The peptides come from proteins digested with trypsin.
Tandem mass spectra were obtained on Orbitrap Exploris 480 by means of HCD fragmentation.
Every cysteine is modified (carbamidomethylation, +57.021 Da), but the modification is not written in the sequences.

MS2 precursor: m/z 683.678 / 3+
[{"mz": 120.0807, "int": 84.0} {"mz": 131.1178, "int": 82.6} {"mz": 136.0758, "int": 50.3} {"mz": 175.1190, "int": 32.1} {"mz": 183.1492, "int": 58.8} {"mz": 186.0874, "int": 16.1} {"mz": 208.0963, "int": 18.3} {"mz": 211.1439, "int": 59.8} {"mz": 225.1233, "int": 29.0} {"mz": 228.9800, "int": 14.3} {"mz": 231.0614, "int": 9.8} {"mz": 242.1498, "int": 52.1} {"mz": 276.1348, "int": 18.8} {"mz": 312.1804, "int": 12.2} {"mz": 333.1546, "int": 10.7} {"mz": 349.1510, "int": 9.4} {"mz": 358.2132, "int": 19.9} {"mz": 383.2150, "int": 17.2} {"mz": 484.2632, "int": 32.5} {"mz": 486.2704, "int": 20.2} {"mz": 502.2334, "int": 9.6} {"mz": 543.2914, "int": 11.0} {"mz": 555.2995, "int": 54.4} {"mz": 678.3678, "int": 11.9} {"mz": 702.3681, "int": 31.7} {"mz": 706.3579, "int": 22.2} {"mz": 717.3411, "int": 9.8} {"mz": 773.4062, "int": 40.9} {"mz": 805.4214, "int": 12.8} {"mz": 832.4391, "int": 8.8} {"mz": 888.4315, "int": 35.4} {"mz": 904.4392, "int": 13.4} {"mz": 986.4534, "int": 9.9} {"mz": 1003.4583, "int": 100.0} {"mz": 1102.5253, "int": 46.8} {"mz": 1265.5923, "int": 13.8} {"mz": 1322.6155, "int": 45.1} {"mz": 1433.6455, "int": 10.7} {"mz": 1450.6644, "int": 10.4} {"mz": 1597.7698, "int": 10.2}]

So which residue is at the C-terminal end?
The residue is arginine (R).

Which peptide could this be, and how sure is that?
LQPLFQGYVN(deam)DAFATAHR (0.99)

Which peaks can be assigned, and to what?
120.0807 = immonium F; 136.0758 = immonium Y; 175.1190 = y1; 183.1492 = internal PL-CO; 186.0874 = internal QG; 211.1439 = internal PL; 225.1233 = b2-NH3; 231.0614 = internal N(deam)D; 242.1498 = b2; 276.1348 = internal FQ; 312.1804 = y2; 333.1546 = internal FQG; 349.1510 = internal QGY; 358.2132 = internal PLF; 383.2150 = y3; 484.2632 = y4; 486.2704 = internal QPLF; 502.2334 = y9(2+); 543.2914 = internal PLFQG; 555.2995 = y5; 702.3681 = y6; 706.3579 = internal PLFQGY; 773.4062 = y7; 888.4315 = y8; 904.4392 = y16(2+); 1003.4583 = y9; 1102.5253 = y10; 1265.5923 = y11; 1322.6155 = y12; 1433.6455 = y13-NH3; 1450.6644 = y13

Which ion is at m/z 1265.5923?
The identity of the m/z 1265.5923 peak is y11: the last 11 residues (YVNDAFATAHR), charge 1+.

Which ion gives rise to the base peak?
That peak, m/z 1003.4583, is y9: the last 9 residues (NDAFATAHR), charge 1+.

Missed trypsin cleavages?
No site was missed.

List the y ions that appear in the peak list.
y1, y2, y3, y4, y5, y6, y7, y8, y9, y10, y11, y12, y13 and y16.